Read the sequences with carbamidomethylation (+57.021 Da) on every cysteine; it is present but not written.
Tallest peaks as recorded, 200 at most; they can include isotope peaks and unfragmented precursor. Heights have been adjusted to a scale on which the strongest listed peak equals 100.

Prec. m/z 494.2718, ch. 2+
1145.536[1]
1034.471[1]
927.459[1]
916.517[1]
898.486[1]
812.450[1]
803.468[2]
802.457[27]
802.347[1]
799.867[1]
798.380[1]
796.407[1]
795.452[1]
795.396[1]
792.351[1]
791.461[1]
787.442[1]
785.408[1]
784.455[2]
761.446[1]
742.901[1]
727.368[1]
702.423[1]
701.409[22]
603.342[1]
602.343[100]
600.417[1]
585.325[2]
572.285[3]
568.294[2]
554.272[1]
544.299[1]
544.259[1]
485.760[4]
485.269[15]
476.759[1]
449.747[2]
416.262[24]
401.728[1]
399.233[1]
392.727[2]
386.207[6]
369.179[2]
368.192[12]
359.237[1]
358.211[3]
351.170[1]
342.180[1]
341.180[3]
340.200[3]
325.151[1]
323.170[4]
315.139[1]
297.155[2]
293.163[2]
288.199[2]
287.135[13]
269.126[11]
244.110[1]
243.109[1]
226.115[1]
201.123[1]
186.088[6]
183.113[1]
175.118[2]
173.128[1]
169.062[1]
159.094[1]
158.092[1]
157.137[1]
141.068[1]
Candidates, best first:
- ANTVWGALR (0.99)
Theoretical neutral mass: 986.5298 Da | Precursor mass error: -0.7 ppm | Measured neutral mass: 986.529 Da | Residues the ladder does not order: none
Matched peaks: 158.09 = a2 | 159.09 = imm W | 169.06 = b2-NH3 | 173.13 = TV-CO internal | 175.12 = y1 | 183.11 = TV-H2O internal | 186.09 = b2 | 201.12 = TV internal | 244.11 = WG internal | 269.13 = b3-H2O | 287.14 = b3 | 288.20 = y2 | 293.16 = y5-NH3(2+) | 358.21 = a4 | 359.24 = y3 | 368.19 = b4-H2O | 369.18 = b4-NH3 | 386.21 = b4 | 392.73 = y7-H2O(2+) | 399.23 = y4-NH3 | 401.73 = y7(2+) | 416.26 = y4 | 449.75 = y8-H2O(2+) | 485.27 = p-H2O(2+) | 485.76 = p-NH3(2+) | 554.27 = b5-H2O | 572.29 = b5 | 585.33 = y5-NH3 | 602.34 = y5 | 603.34 = y5 iso1 | 701.41 = y6 | 784.46 = y7-H2O | 796.41 = b8-NH3 | 802.46 = y7 | 803.47 = y7 iso1 | 898.49 = y8-H2O | 916.52 = y8

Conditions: The sample under study is from Sus scrofa domesticus. The study compares the proteome of fresh and frozen-thawed boar spermatozoa taken from the cauda epididymis and from the ejaculate of the same boars, which differ in how well they survive freezing. Four sperm sources (fresh and frozen-thawed, epididymal and ejaculated) were quantified by SWATH with three technical replicates each. Sperm pellets extracted in urea/thiourea/CHAPS buffer, cleaned by 1D SDS-PAGE, in-gel trypsin digestion; nanoLC C18 180 min gradient on TripleTOF 5600, data-dependent acquisition for the spectral library and SWATH for quantification. Experimental condition: material: spermatozoa. Enzyme: trypsin. Data acquired on TripleTOF 5600.